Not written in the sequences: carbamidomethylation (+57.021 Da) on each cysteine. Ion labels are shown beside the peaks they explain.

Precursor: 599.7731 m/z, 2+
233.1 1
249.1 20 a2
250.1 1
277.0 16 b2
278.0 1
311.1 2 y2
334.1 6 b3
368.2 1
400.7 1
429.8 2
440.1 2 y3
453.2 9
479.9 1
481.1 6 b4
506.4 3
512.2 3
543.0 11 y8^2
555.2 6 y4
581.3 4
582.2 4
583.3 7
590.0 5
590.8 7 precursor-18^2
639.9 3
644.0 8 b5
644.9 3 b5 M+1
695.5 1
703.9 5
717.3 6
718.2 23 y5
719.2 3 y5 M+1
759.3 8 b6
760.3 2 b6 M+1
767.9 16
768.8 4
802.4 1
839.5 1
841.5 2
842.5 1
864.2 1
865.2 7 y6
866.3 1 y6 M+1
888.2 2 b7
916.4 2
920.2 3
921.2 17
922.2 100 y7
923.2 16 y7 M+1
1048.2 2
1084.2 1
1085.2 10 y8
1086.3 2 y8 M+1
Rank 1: IYGFYDECK(+4.03) (prob. 0.99)
Modifications: a SILAC label on K9; Elemental formula: C55H71[2H]4N11O17S; Calculated monoisotopic mass: 1197.5314 Da; Intensity explained: 70%; Cleavages seen: 7 of 8

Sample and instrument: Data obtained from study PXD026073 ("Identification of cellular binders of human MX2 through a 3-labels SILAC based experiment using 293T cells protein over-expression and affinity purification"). Biological source: Homo sapiens. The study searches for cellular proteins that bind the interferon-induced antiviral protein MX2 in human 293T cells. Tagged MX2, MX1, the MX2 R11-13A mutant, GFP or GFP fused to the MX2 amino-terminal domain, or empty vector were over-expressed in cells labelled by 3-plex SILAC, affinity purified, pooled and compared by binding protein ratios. Peptides were produced with trypsin as the protease. Acquisition was done on LTQ Orbitrap Velos. Fragment m/z values are accurate only to about 0.5.